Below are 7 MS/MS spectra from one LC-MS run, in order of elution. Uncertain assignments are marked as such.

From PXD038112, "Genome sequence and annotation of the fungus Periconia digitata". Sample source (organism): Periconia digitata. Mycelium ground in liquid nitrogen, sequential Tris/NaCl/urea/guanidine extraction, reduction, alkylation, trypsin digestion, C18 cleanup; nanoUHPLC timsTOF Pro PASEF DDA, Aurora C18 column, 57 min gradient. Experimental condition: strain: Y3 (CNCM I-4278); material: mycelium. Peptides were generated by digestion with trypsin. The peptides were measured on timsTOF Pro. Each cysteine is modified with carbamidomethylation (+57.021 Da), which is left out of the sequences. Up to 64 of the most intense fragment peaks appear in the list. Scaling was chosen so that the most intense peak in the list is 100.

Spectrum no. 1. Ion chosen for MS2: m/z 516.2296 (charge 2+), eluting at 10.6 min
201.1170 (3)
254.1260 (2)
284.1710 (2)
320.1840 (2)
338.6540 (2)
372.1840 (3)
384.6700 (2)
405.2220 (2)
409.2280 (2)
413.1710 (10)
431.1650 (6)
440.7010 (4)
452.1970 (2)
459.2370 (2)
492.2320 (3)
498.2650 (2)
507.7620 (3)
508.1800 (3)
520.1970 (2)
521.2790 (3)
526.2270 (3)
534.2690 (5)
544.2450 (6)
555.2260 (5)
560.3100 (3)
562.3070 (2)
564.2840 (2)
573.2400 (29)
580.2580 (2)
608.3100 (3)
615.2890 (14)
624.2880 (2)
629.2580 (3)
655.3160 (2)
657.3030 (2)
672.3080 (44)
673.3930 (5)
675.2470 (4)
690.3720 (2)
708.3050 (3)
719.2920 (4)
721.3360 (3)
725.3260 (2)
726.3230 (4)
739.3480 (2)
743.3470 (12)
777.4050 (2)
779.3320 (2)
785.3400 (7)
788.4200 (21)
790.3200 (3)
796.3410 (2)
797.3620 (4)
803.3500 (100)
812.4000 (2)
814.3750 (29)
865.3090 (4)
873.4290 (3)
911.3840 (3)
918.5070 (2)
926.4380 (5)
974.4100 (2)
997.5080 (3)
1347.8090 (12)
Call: DIMVCEHK - tentative, 55%
Fragment matches: 284.1710: y2, 573.2400: y4, 672.3080: y5, 803.3500: y6, 555.2260: y4-18, 785.3400: y6-18

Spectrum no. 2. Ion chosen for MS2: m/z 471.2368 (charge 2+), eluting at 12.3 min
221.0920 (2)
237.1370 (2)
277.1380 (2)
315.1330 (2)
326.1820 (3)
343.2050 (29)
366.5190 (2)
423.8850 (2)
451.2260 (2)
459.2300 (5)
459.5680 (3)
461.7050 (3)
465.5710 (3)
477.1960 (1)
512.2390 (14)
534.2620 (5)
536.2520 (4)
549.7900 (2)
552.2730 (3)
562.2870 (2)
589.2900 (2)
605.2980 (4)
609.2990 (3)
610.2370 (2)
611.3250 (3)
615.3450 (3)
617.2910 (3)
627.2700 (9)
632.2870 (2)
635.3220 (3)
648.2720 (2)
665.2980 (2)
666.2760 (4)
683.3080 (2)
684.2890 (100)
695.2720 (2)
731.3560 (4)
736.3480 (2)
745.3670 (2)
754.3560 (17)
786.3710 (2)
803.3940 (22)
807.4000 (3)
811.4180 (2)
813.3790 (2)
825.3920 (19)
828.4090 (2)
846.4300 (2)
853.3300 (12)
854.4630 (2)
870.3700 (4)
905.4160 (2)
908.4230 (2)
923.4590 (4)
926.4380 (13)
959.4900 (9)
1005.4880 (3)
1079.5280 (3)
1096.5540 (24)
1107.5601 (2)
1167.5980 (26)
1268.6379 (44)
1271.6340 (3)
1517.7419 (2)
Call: unknown

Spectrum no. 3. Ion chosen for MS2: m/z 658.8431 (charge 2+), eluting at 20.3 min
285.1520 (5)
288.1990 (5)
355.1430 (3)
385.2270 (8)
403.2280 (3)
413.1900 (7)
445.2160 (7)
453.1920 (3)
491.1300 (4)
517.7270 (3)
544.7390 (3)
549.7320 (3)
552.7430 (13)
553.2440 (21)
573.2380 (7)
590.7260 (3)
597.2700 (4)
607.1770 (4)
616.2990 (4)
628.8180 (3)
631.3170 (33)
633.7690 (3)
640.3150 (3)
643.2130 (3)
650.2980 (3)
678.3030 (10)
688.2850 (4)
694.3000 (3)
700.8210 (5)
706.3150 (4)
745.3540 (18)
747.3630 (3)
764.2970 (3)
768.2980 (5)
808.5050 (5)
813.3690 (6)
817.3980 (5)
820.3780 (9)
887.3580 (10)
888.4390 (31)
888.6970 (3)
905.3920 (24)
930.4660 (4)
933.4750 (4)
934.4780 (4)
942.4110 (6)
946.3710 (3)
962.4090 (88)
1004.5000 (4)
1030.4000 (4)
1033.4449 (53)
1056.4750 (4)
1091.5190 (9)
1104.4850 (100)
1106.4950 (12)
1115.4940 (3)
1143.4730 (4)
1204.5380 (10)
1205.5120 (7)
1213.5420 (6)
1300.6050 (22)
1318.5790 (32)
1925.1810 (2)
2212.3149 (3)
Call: no confident match

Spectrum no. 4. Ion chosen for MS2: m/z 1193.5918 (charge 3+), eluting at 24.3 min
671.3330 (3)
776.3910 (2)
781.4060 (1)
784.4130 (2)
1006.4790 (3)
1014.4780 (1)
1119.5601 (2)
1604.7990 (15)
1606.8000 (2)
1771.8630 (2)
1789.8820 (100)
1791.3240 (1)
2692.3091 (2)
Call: none found

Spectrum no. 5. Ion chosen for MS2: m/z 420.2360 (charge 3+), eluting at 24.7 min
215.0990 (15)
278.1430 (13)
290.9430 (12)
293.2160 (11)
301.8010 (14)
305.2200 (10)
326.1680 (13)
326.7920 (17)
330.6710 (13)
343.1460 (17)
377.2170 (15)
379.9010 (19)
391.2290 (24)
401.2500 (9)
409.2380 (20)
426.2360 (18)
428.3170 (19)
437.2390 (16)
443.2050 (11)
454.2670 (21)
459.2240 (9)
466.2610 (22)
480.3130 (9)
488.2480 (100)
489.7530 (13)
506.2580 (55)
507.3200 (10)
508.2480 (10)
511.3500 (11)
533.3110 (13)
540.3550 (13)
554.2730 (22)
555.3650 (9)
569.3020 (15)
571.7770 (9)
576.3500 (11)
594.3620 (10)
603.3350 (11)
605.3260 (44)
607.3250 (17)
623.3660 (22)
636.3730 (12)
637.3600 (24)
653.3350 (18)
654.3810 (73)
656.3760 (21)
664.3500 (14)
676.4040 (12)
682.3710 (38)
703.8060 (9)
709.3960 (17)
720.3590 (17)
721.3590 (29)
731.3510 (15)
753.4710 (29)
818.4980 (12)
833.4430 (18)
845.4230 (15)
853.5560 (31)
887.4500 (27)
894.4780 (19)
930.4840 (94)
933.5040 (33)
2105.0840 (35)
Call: no peptide assigned

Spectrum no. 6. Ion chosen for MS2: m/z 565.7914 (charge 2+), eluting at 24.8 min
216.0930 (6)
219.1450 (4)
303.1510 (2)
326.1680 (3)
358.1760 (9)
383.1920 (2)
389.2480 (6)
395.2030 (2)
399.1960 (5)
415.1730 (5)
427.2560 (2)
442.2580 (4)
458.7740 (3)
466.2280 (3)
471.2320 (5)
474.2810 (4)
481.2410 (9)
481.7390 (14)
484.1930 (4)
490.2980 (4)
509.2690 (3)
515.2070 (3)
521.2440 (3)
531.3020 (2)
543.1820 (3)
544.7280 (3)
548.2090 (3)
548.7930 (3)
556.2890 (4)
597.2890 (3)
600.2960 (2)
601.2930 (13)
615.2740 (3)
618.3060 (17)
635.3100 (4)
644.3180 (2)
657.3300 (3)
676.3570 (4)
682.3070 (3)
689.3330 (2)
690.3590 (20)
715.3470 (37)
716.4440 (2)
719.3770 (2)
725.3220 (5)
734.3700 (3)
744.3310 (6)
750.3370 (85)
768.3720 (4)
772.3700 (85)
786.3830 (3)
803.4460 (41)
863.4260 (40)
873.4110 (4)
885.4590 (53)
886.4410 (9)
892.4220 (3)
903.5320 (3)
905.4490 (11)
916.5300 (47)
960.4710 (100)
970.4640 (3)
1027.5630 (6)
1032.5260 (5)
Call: none found

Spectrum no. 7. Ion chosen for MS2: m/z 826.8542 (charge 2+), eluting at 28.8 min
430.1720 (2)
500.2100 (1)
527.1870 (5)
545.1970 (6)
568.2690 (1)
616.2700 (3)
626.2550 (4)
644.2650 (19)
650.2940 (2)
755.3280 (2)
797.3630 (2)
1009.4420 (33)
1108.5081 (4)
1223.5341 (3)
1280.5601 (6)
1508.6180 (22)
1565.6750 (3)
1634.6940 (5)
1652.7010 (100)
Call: no reliable match